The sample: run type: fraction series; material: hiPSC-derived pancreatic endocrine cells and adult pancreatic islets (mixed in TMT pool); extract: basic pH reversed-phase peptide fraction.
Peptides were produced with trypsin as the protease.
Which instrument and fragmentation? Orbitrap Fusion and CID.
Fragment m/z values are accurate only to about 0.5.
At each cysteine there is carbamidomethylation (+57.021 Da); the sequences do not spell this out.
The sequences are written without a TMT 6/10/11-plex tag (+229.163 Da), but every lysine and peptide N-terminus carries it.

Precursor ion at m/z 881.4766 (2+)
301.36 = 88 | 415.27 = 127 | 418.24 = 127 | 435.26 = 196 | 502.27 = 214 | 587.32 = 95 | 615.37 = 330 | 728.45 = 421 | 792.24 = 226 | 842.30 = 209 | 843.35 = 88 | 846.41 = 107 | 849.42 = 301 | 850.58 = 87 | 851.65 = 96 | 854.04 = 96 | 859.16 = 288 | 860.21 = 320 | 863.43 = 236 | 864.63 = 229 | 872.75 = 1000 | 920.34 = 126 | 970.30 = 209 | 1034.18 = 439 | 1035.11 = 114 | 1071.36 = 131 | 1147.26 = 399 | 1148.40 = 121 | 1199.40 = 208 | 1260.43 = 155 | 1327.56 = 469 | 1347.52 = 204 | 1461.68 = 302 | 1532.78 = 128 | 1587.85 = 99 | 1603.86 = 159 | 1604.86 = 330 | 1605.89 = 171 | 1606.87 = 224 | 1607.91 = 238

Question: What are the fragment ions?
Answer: 435.26 [y3] | 792.24 [y6] | 920.34 [y7] | 1034.18 [y8] | 1147.26 [y9] | 1260.43 [y10] | 1347.52 [y11] | 1461.68 [y12] | 415.27 [b2] | 502.27 [b3] | 615.37 [b4] | 728.45 [b5] | 842.30 [b6] | 970.30 [b7] | 1071.36 [b8] | 1199.40 [b9] | 1327.56 [b10] | 1587.85 [b12] | 587.32 [a4] | 872.75 [parent-H2O^2+] | 843.35 [b6 isotope] | 1035.11 [y8 isotope] | 1148.40 [y9 isotope]

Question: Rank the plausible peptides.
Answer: ANSLLNQTQQPYR (firm, 99%)

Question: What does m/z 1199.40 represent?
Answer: Peak m/z 1199.40 -> b9: the first 9 residues (ANSLLNQTQ), charge 1+.

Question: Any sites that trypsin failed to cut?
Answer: Zero.